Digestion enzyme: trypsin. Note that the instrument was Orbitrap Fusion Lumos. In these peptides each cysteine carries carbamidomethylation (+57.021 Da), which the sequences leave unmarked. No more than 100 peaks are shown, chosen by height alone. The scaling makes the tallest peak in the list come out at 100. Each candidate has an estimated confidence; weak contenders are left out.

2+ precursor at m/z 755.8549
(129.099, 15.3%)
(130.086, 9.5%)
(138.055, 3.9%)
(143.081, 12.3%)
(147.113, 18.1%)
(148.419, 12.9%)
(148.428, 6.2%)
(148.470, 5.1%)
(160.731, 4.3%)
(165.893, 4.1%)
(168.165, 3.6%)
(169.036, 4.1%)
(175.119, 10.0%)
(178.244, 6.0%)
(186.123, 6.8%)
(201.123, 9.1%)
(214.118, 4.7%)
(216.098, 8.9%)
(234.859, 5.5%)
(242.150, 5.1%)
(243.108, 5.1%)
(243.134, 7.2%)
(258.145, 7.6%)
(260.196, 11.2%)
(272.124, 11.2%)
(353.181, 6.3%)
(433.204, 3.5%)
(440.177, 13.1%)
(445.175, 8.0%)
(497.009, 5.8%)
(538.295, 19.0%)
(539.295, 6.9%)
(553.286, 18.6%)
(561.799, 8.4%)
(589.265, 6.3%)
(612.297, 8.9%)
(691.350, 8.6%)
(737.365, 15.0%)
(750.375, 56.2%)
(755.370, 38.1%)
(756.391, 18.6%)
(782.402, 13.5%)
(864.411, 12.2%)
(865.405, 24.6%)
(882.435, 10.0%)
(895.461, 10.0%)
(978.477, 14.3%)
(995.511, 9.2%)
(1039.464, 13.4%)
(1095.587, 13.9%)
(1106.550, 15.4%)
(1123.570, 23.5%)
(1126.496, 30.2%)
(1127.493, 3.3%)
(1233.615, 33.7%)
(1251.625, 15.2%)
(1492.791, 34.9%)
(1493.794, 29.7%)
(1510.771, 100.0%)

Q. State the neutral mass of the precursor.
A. 1509.695 Da, where the mass equals 2 times (m/z − 1.00728).

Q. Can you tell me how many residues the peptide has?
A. A total of 14 residues.

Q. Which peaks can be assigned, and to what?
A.
ion	m/z
y6	750.38
y10	1126.50
y7	865.41
y4	538.30
y9	1039.46
b2	143.08
b3	272.12
y1	175.12
y4 isotope	539.30
y7++	433.20
y10 isotope	1127.49

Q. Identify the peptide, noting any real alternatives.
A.
1. AAELSSSDPDYSIR (0.99)

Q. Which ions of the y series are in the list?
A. y1, y4, y6, y7, y9 and y10.